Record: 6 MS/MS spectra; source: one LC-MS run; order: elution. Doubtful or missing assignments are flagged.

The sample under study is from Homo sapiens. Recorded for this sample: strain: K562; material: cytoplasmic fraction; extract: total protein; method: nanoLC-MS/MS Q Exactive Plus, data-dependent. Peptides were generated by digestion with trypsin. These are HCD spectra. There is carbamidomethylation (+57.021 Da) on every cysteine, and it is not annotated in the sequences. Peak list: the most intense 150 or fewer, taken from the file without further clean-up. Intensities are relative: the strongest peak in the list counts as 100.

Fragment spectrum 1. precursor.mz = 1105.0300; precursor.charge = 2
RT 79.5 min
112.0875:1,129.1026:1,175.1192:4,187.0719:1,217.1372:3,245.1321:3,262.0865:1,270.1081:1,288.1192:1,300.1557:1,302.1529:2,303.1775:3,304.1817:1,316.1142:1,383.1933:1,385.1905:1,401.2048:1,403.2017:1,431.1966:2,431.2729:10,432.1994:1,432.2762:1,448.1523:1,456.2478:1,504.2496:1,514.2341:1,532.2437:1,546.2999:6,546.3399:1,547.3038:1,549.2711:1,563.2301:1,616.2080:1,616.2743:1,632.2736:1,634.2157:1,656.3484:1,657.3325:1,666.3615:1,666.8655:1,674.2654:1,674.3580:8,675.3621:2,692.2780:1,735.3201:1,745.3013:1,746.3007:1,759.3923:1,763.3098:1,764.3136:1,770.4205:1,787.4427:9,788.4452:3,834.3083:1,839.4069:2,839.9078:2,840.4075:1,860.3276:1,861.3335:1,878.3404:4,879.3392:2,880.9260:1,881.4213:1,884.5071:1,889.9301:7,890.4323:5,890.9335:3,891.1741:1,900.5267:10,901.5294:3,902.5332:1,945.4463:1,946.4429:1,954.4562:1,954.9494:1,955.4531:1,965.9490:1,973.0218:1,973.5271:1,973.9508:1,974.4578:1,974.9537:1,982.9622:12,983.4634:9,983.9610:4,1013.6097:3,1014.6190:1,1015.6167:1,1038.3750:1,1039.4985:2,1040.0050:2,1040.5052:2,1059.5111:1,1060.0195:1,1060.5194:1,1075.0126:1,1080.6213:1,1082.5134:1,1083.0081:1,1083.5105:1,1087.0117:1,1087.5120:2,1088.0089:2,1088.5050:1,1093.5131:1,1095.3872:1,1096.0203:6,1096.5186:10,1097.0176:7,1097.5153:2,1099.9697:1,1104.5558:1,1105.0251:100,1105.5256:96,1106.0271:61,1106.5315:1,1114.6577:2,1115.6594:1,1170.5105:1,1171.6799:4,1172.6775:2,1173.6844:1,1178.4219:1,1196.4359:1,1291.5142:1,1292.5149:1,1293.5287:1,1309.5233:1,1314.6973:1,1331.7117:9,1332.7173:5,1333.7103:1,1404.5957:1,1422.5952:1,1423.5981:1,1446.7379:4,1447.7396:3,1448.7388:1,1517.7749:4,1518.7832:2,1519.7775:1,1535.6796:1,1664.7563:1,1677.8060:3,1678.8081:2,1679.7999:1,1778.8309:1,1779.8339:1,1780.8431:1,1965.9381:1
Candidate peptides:
#1 MLGETCADCGTILLQDKQR: 99%
Peak identities: 175.12 -> y1; 303.18 -> y2; 431.27 -> y3; 546.30 -> y4; 674.36 -> y5; 787.44 -> y6; 900.53 -> y7; 1013.61 -> y8; 1114.66 -> y9; 1171.68 -> y10; 1331.71 -> y11; 666.36 -> y11^2+; 1446.74 -> y12; 1517.77 -> y13; 759.39 -> y13^2+; 1677.81 -> y14; 839.41 -> y14^2+; 889.93 -> y15^2+; 954.46 -> y16^2+; 982.96 -> y17^2+; 1039.50 -> y18^2+; 245.13 -> b2; 302.15 -> b3; 431.20 -> b4; 532.24 -> b5; 692.28 -> b6; 763.31 -> b7; 878.34 -> b8; 1038.38 -> b9; 1095.39 -> b10; 1196.44 -> b11; 1309.52 -> b12; 1422.60 -> b13; 1535.68 -> b14; 656.35 -> y5-18; 657.33 -> y5-17; 770.42 -> y6-17; 880.93 -> y15-18^2+; 945.45 -> y16-18^2+; 973.95 -> y17-18^2+; 514.23 -> b5-18; 674.27 -> b6-18; 745.30 -> b7-18; 860.33 -> b8-18; 1178.42 -> b11-18; 1291.51 -> b12-18; 1404.60 -> b13-18; 217.14 -> a2; 403.20 -> a4; 504.25 -> a5; 735.32 -> a7; 1096.02 -> precursor-18^2+; 1096.52 -> precursor-17^2+; 1105.03 -> precursor^2+; 187.07 -> int(GE); 262.09 -> int(TC); 270.11 -> int(GET-18); 288.12 -> int(GET); 300.16 -> int(LGE); 401.20 -> int(LGET); 448.15 -> int(GETC); 112.09 -> imm R-17; 304.18 -> y2 13C; 432.20 -> b4 13C; 432.28 -> y3 13C; 547.30 -> y4 13C; 666.87 -> y11^2+ 13C; 675.36 -> y5 13C; 746.30 -> b7-18 13C; 764.31 -> b7 13C; 788.45 -> y6 13C; 839.91 -> y14^2+ 13C; 840.41 -> y14^2+ 13C2; 879.34 -> b8 13C; 881.42 -> y15-18^2+ 13C; 890.43 -> y15^2+ 13C; 890.93 -> y15^2+ 13C2; 901.53 -> y7 13C; 902.53 -> y7 13C2; 954.95 -> y16^2+ 13C; 955.45 -> y16^2+ 13C2; 974.46 -> y17-18^2+ 13C; 974.95 -> y17-18^2+ 13C2; 983.46 -> y17^2+ 13C; 983.96 -> y17^2+ 13C2; 1014.62 -> y8 13C; 1015.62 -> y8 13C2; 1040.01 -> y18^2+ 13C; 1040.51 -> y18^2+ 13C2; 1097.02 -> precursor-17^2+ 13C; 1097.52 -> precursor-17^2+ 13C2; 1105.53 -> precursor^2+ 13C; 1106.03 -> precursor^2+ 13C2; 1106.53 -> precursor^2+ 13C3; 1115.66 -> y9 13C; 1172.68 -> y10 13C; 1173.68 -> y10 13C2; 1292.51 -> b12-18 13C; 1293.53 -> b12-18 13C2; 1332.72 -> y11 13C; 1333.71 -> y11 13C2; 1423.60 -> b13 13C; 1447.74 -> y12 13C; 1448.74 -> y12 13C2; 1518.78 -> y13 13C; 1519.78 -> y13 13C2; 1678.81 -> y14 13C; 1679.80 -> y14 13C2

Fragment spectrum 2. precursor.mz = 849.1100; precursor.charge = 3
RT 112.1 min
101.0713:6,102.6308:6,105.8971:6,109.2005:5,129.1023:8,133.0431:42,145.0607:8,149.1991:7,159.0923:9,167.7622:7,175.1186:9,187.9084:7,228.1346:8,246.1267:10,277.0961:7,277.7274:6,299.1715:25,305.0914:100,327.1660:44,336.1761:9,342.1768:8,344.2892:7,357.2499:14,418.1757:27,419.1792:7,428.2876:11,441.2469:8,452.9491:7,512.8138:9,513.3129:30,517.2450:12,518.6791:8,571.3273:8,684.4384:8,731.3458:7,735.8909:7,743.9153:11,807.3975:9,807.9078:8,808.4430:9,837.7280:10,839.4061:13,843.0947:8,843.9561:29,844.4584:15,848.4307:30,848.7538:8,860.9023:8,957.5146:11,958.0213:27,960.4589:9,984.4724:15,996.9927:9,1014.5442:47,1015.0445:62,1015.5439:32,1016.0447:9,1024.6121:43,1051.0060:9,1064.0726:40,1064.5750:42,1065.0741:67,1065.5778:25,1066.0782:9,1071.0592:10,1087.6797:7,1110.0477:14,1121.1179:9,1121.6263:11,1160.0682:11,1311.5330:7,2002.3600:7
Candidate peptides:
#1 SGCIVNNLAEFTVDPKDAGKAPLK with an M+1 precursor: 90%
Peak identities: 357.25 -> y3; 428.29 -> y4; 684.44 -> y7; 1024.61 -> y10; 512.81 -> y10^2+; 743.92 -> y14^2+; 808.44 -> y15^2+; 843.96 -> y16^2+; 957.51 -> y18^2+; 1014.54 -> y19^2+; 1064.07 -> y20^2+; 145.06 -> b2; 305.09 -> b3; 418.18 -> b4; 517.25 -> b5; 129.10 -> y1-18; 277.10 -> a3; 843.09 -> precursor-17^3+; 228.13 -> int(NL); 299.17 -> int(NLA); 342.18 -> int(NNL); 441.25 -> int(IVNN); 133.04 -> imm C(cam); 419.18 -> b4 13C; 513.31 -> y10^2+ 13C; 844.46 -> y16^2+ 13C; 958.02 -> y18^2+ 13C; 1015.04 -> y19^2+ 13C; 1015.54 -> y19^2+ 13C2; 1016.04 -> y19^2+ 13C3; 1064.58 -> y20^2+ 13C; 1065.07 -> y20^2+ 13C2; 1065.58 -> y20^2+ 13C3

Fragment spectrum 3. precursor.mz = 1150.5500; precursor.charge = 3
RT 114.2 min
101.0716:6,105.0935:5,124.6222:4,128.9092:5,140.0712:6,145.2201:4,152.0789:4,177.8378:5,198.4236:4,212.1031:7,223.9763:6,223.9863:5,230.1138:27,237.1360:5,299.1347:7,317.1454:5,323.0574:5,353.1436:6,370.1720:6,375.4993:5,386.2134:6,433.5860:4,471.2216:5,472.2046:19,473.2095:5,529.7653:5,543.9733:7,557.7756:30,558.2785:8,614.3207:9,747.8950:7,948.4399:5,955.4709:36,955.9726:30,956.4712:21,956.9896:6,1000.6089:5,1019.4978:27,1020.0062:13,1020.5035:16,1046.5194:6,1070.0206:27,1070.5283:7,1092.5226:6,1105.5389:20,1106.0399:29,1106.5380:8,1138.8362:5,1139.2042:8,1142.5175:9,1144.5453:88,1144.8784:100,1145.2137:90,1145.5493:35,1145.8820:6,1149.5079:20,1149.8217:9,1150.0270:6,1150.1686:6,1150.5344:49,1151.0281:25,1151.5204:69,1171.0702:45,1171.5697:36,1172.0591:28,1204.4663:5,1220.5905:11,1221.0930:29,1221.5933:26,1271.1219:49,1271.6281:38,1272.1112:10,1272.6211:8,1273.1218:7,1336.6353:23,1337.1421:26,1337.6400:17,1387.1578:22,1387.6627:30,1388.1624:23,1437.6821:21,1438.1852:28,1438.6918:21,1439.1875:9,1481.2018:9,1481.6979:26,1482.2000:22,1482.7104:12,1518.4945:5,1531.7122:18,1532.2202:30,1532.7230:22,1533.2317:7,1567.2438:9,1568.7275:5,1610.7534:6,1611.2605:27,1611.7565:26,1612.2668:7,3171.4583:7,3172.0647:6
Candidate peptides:
#1 QTSATSTTMTVMATGAPCSAGPLLGPSMAREPGGR: 99%
Peak identities: 386.21 -> y4; 557.78 -> y11^2+; 614.32 -> y12^2+; 747.90 -> y15^2+; 955.47 -> y19^2+; 1019.50 -> y21^2+; 1070.02 -> y22^2+; 1105.54 -> y23^2+; 1171.07 -> y24^2+; 1220.59 -> y25^2+; 1271.12 -> y26^2+; 1336.64 -> y27^2+; 1387.16 -> y28^2+; 1437.68 -> y29^2+; 1481.20 -> y30^2+; 1531.71 -> y31^2+; 1567.24 -> y32^2+; 1610.75 -> y33^2+; 230.11 -> b2; 317.15 -> b3; 212.10 -> b2-18; 299.13 -> b3-18; 370.17 -> b4-18; 471.22 -> b5-18; 472.20 -> b5-17; 101.07 -> a1; 1144.55 -> precursor-18^3+; 473.21 -> b5-17 13C; 558.28 -> y11^2+ 13C; 955.97 -> y19^2+ 13C; 956.47 -> y19^2+ 13C2; 1020.01 -> y21^2+ 13C; 1020.50 -> y21^2+ 13C2; 1070.53 -> y22^2+ 13C; 1106.04 -> y23^2+ 13C; 1106.54 -> y23^2+ 13C2; 1144.88 -> precursor-18^3+ 13C; 1145.21 -> precursor-18^3+ 13C2; 1145.55 -> precursor-18^3+ 13C3; 1171.57 -> y24^2+ 13C; 1221.09 -> y25^2+ 13C; 1221.59 -> y25^2+ 13C2; 1271.63 -> y26^2+ 13C; 1337.14 -> y27^2+ 13C; 1337.64 -> y27^2+ 13C2; 1387.66 -> y28^2+ 13C; 1388.16 -> y28^2+ 13C2; 1438.19 -> y29^2+ 13C; 1438.69 -> y29^2+ 13C2; 1439.19 -> y29^2+ 13C3; 1481.70 -> y30^2+ 13C; 1482.20 -> y30^2+ 13C2; 1482.71 -> y30^2+ 13C3; 1532.22 -> y31^2+ 13C; 1532.72 -> y31^2+ 13C2; 1533.23 -> y31^2+ 13C3

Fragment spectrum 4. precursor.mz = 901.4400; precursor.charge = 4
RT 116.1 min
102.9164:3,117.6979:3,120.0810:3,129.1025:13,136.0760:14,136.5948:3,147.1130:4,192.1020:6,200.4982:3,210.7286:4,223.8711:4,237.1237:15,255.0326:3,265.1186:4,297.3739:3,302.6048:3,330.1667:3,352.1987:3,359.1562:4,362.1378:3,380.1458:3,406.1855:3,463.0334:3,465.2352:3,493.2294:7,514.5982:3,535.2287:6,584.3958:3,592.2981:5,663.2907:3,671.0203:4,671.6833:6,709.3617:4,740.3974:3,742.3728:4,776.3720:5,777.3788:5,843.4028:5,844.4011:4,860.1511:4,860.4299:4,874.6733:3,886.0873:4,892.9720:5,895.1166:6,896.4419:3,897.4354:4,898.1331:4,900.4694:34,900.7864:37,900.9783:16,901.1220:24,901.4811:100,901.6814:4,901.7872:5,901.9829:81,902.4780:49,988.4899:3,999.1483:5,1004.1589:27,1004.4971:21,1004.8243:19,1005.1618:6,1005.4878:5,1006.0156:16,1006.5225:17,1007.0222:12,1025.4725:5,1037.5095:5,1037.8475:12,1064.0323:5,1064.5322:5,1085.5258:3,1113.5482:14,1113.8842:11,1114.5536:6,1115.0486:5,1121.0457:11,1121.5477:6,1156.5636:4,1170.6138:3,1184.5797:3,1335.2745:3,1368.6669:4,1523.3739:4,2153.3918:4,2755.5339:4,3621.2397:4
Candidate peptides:
#1 YTDLVPKEVMN[Deamidated]ADDPDLQRPDEEAIKEITEK: 70%
#2 YTDLVPKEVMNADDPDLQRPDEEAIKEITEK with an M+1 precursor: 15%
Peak identities, assuming the first: 147.11 -> y1; 1006.02 -> y17^2+; 671.02 -> y17^3+; 709.36 -> y18^3+; 1121.05 -> y19^2+; 1156.56 -> y20^2+; 1037.51 -> y27^3+; 1113.55 -> y29^3+; 265.12 -> b2; 380.15 -> b3; 493.23 -> b4; 592.30 -> b5; 129.10 -> y1-18; 362.14 -> b3-18; 465.24 -> b8-17^2+; 237.12 -> a2; 330.17 -> int(TDL); 136.08 -> imm Y; 1006.52 -> y17^2+ 13C; 1007.02 -> y17^2+ 13C2; 1037.85 -> y27^3+ 13C; 1113.88 -> y29^3+ 13C; 1121.55 -> y19^2+ 13C

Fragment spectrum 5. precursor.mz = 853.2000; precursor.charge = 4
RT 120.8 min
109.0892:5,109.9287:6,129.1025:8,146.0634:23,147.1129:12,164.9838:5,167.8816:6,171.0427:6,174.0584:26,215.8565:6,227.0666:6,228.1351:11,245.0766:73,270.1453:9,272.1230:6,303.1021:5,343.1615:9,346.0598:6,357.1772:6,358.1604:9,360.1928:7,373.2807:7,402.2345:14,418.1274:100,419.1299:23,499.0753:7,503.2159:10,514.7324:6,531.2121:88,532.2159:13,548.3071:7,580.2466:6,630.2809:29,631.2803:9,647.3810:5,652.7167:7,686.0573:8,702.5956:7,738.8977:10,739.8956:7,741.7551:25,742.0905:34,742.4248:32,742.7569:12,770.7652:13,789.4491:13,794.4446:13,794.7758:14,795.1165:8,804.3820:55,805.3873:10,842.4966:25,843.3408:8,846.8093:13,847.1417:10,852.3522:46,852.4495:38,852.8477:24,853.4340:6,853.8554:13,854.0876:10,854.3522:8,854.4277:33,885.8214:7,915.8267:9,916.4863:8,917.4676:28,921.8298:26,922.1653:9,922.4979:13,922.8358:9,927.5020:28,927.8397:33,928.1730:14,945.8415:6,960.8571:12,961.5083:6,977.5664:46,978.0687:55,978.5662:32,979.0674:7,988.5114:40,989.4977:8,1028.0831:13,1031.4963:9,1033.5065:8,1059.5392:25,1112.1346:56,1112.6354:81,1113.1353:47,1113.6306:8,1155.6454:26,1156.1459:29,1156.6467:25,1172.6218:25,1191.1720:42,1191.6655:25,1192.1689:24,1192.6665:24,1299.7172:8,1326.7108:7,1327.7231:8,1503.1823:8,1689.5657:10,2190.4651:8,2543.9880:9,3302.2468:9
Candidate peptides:
#1 [Acetyl]-MEDLVQDGVASPATPGTGKSKLETLPKEDLIK: 90%
Peak identities: 147.11 -> y1; 373.28 -> y3; 842.50 -> y7; 977.57 -> y18^2+; 1028.08 -> y19^2+; 1112.13 -> y21^2+; 741.76 -> y21^3+; 1155.65 -> y22^2+; 770.77 -> y22^3+; 1191.17 -> y23^2+; 794.44 -> y23^3+; 1326.71 -> y26^2+; 927.50 -> y27^3+; 174.06 -> b1; 303.10 -> b2; 418.13 -> b3; 531.21 -> b4; 630.28 -> b5; 129.10 -> y1-18; 146.06 -> a1; 503.22 -> a4; 227.07 -> int(ED-18); 228.14 -> int(VQ); 245.08 -> int(ED); 270.15 -> int(PAT); 272.12 -> int(DGV); 343.16 -> int(VQD); 357.18 -> int(SPAT); 358.16 -> int(EDL); 419.13 -> b3 13C; 532.22 -> b4 13C; 631.28 -> b5 13C; 742.09 -> y21^3+ 13C; 742.42 -> y21^3+ 13C2; 742.76 -> y21^3+ 13C3; 794.78 -> y23^3+ 13C; 795.12 -> y23^3+ 13C2; 927.84 -> y27^3+ 13C; 928.17 -> y27^3+ 13C2; 978.07 -> y18^2+ 13C; 978.57 -> y18^2+ 13C2; 979.07 -> y18^2+ 13C3; 1112.64 -> y21^2+ 13C; 1113.14 -> y21^2+ 13C2; 1113.63 -> y21^2+ 13C3; 1156.15 -> y22^2+ 13C; 1156.65 -> y22^2+ 13C2; 1191.67 -> y23^2+ 13C; 1192.17 -> y23^2+ 13C2; 1192.67 -> y23^2+ 13C3

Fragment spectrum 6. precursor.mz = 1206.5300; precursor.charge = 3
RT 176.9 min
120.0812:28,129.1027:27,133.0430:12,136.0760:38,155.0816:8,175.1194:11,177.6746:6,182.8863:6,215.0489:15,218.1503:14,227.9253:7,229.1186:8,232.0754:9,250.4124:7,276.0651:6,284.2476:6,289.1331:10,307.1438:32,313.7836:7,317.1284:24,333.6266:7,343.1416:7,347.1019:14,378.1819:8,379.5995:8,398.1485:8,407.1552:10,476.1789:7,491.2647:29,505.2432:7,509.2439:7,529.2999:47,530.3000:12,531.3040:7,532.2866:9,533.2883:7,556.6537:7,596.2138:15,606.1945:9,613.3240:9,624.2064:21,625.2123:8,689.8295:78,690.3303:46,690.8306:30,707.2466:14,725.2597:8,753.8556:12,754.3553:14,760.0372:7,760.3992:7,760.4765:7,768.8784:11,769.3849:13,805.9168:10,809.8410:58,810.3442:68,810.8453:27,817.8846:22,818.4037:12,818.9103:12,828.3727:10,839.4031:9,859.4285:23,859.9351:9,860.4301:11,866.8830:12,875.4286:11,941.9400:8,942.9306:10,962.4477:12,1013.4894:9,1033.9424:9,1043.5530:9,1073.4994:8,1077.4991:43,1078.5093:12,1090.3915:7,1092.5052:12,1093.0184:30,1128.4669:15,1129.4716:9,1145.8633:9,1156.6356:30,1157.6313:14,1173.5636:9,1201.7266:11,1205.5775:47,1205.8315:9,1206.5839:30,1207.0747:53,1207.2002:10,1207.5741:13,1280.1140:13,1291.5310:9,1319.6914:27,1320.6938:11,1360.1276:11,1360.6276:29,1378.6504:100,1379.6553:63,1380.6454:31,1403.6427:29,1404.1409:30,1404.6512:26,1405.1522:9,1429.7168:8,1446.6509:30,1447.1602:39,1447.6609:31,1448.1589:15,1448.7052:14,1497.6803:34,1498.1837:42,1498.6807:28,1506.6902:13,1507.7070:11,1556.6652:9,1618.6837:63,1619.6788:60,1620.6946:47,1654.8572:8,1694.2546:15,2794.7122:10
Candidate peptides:
#1 ACDGGYTSSCFN[Deamidated]LSAMFLQGAPGFPKDMDLACK: 85%
Peak identities: 307.14 -> y2; 378.18 -> y3; 491.26 -> y4; 1077.50 -> y9; 1378.65 -> y12; 689.83 -> y12^2+; 1506.69 -> y14; 753.86 -> y14^2+; 817.88 -> y15^2+; 1013.49 -> y18^2+; 1092.51 -> y20^2+; 1280.11 -> y23^2+; 1360.13 -> y24^2+; 1403.64 -> y25^2+; 1497.68 -> y27^2+; 232.08 -> b2; 347.10 -> b3; 624.21 -> b6; 725.26 -> b7; 129.10 -> y1-18; 289.13 -> y2-18; 962.45 -> y8-18; 1360.63 -> y12-18; 606.19 -> b6-18; 707.25 -> b7-18; 596.21 -> a6; 120.08 -> imm F; 133.04 -> imm C(cam); 136.08 -> imm Y; 625.21 -> b6 13C; 690.33 -> y12^2+ 13C; 690.83 -> y12^2+ 13C2; 754.36 -> y14^2+ 13C; 1078.51 -> y9 13C; 1379.66 -> y12 13C; 1404.14 -> y25^2+ 13C; 1404.65 -> y25^2+ 13C2; 1405.15 -> y25^2+ 13C3; 1498.18 -> y27^2+ 13C; 1498.68 -> y27^2+ 13C2